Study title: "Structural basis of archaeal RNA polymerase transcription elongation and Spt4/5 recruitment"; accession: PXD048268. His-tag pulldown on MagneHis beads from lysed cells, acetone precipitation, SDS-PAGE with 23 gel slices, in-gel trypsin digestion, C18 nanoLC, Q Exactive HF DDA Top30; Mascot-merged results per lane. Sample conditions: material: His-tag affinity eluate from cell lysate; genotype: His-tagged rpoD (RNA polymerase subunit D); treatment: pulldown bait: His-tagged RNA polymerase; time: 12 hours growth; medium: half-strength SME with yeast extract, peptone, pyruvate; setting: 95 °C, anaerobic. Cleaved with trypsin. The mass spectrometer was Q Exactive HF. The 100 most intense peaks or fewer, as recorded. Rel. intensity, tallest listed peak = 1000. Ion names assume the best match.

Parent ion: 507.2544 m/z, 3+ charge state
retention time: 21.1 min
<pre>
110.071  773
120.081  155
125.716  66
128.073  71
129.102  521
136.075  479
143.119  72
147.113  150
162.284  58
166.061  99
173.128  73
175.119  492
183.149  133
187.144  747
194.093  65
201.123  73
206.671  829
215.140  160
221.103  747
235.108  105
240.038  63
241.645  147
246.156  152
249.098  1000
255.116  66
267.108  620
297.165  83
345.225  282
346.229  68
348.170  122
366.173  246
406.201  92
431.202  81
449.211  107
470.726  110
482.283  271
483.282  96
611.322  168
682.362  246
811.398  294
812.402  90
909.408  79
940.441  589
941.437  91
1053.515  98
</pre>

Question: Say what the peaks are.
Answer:
y1 175.119
y2 246.156
y3 345.225
y4 482.283
y4 2+ 241.645
y5 611.322
y6 682.362
y7 811.398
y7 2+ 406.201
y8 940.441
y8 2+ 470.726
y9 1053.515
b2 267.108
b3 366.173
y5-H2O 2+ 297.165
b2-H2O 249.098
b3-H2O 348.170
b4-H2O 449.211
internal-VT-CO 173.128
internal-TI-CO 187.144
internal-VT 201.123
internal-TI 215.140
H immonium 110.071
y3 iso1 346.229
y4 iso1 483.282
y7 iso1 812.402
y8 iso1 941.437

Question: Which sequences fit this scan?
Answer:
#1 EHVTIEEAEHVAR	99%

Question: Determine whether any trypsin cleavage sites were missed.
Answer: No, none.

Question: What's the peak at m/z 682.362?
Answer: m/z 682.362 corresponds to y6, i.e. the last 6 residues (AEHVAR), charge 1+.

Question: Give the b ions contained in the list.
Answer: b2 and b3.

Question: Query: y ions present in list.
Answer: y1, y2, y3, y4, y5, y6, y7, y8 and y9.